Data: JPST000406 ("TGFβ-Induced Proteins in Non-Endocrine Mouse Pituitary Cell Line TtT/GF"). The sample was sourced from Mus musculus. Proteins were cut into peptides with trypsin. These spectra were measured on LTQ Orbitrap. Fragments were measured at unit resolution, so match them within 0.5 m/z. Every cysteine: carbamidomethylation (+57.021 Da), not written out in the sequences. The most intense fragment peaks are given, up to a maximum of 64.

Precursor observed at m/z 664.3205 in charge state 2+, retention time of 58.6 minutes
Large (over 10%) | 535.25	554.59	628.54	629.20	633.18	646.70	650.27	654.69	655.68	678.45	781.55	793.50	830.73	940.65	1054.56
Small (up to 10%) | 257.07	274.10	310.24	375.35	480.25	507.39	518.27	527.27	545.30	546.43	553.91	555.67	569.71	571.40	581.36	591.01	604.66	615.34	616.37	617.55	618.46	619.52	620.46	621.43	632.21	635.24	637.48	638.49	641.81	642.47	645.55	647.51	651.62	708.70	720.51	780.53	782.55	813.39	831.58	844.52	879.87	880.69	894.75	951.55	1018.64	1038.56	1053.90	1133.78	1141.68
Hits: {"WSNFDPTGLER(+6)": "firm"}
Modified residues: a heavy SILAC label on R11
Calculated monoisotopic mass: 1326.6300 Da
Mass error: -2.7 ppm
Matched intensity: 51%
Cleavages seen: 8 of 10
Protein match: ATPase family AAA domain-containing protein 3A (Atad3a, Q925I1)
Species: Mus musculus
Measured neutral mass: 1326.626 Da
Residues whose order the peaks leave open: G8-L9, E10-R11
Peak identities: b2 at 274.10, y2 at 310.24, y4 at 480.25, b4-NH3 at 518.27, b4 at 535.25, y10^2 at 571.40, y5 at 581.36, b5-H2O at 632.21, b5-NH3 at 633.18, b5 at 650.27, parent-H2O^2 at 655.68, y6 at 678.45, y7 at 793.50, y8 at 940.65, y9 at 1054.56, y10 at 1141.68